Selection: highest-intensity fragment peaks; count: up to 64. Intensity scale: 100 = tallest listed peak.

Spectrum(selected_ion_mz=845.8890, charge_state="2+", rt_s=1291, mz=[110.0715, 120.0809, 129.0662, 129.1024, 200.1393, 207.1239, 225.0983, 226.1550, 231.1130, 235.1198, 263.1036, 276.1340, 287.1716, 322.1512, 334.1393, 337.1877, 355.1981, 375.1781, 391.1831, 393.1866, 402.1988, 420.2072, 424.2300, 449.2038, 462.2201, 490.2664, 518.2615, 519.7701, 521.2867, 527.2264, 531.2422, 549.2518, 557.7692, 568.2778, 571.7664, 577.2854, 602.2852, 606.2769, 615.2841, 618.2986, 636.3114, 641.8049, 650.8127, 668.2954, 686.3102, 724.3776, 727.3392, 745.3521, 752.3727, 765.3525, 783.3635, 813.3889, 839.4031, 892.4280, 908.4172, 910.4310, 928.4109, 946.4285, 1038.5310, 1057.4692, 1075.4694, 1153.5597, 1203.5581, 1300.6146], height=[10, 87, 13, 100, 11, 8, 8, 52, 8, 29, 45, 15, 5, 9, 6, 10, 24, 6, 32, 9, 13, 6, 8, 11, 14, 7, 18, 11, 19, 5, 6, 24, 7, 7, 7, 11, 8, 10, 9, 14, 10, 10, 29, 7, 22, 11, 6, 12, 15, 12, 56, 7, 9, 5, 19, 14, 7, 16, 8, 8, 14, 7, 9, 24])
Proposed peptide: GAFDPKEYPHSAKDE, 99%
Modified residues: none; Formula: C75H107N19O26; Error: -0.0 ppm; Share of listed intensity explained: 70%; Cleavages seen: 10 of 14; Measured neutral mass: 1689.763 Da; Stretches of unproven order: G1-A2, D4-P5, K13-E15
Peak assignments:
H immonium	110.0715
F immonium	120.0809
b2	129.0662
int(AK)	200.1393
int(PH-CO)	207.1239
int(HS)	225.0983
int(PK)	226.1550
int(PH)	235.1198
int(FD)	263.1036
b3	276.1340
int(SAK)	287.1716
int(PHS)	322.1512
int(AFD)	334.1393
int(PKE-H2O)	337.1877
int(PKE)	355.1981
y3	391.1831
int(PHSA)	393.1866
int(SAKD)	402.1988
int(HSAK)	424.2300
y4	462.2201
int(PKEY)	518.2615
int(PHSAK)	521.2867
int(EYPH)	527.2264
y5-H2O	531.2422
y5	549.2518
b10 2+	571.7664
y10 2+	602.2852
b11-H2O 2+	606.2769
b11 2+	615.2841
int(PHSAKD)	636.3114
y6-H2O	668.2954
y6	686.3102
b7-H2O	727.3392
b7	745.3521
int(PKEYPH)	752.3727
y7-H2O	765.3525
y7	783.3635
b8	908.4172
y8-H2O	928.4109
y8	946.4285
y9-H2O	1057.4692
y9	1075.4694
y10	1203.5581

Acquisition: Experimental condition: run type: standard. Dissociation method: HCD. Material: synthetic peptides.